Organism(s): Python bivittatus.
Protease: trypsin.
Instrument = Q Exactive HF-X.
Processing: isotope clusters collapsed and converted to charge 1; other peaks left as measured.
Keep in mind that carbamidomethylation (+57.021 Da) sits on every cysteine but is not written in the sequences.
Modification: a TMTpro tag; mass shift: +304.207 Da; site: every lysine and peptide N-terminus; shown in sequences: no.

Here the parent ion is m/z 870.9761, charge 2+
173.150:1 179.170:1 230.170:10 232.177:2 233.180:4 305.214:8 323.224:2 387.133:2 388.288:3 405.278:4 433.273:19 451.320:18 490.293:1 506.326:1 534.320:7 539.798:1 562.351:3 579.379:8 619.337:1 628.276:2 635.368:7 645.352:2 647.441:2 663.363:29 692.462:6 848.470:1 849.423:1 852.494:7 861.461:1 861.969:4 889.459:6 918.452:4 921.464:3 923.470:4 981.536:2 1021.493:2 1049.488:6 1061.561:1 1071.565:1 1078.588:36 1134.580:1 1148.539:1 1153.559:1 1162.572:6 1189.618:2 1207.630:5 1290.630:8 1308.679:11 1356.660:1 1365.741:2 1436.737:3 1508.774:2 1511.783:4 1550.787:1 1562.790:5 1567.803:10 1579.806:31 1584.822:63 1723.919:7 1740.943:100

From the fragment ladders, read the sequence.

A neutral mass of 1739.938 Da follows from the precursor at m/z 870.9761 with charge 2+.

y series, read from the C-terminus, beginning at water plus a proton (19.018):
y1 451.320: +432.302 = K(+304.21)
y2 579.379: +128.059 = Q
y3 692.462: +113.083 = L/I
y4 852.494: +160.032 = C(+57.02)
y5 981.536: +129.042 = E
y6 1078.588: +97.052 = P
y7 1207.630: +129.042 = E
y8 1308.679: +101.049 = T
Subtract the last y ion from the whole peptide (MH+): 432.27 = Q with the terminal +304.21

Series: b; read from: N-terminus; start: a proton (1.007):
b1 433.273: +432.266 = Q with the terminal +304.21
b2 534.320: +101.047 = T
b3 663.363: +129.043 = E
b5 889.459: +226.096 = perhaps E + P (order unknown)
b6 1049.488: +160.029 = C(+57.02)
b7 1162.572: +113.084 = L/I
b8 1290.630: +128.058 = Q
Delta (MH+ - H2O - last b): 432.30 = K(+304.21)

The peptide assignment is QTEPECLQK, for which the calculated mass is 1739.937 Da. The mass differences alone cannot distinguish L from I.

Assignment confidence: confident, 99%
Ions assigned: 305.214 = intact tag; 387.133 = PEC internal; 405.278 = a1; 433.273 = b1; 451.320 = y1; 506.326 = a2; 534.320 = b2; 539.798 = y6^2+; 562.351 = y2-NH3; 579.379 = y2; 628.276 = PECLQ internal; 635.368 = a3; 645.352 = b3-H2O; 663.363 = b3; 692.462 = y3; 852.494 = y4; 861.461 = a5; 861.969 = parent-H2O^2+; 889.459 = b5; 981.536 = y5; 1021.493 = a6; 1049.488 = b6; 1061.561 = y6-NH3; 1078.588 = y6; 1134.580 = a7; 1162.572 = b7; 1189.618 = y7-H2O; 1207.630 = y7; 1290.630 = b8; 1308.679 = y8; 1740.943 = parent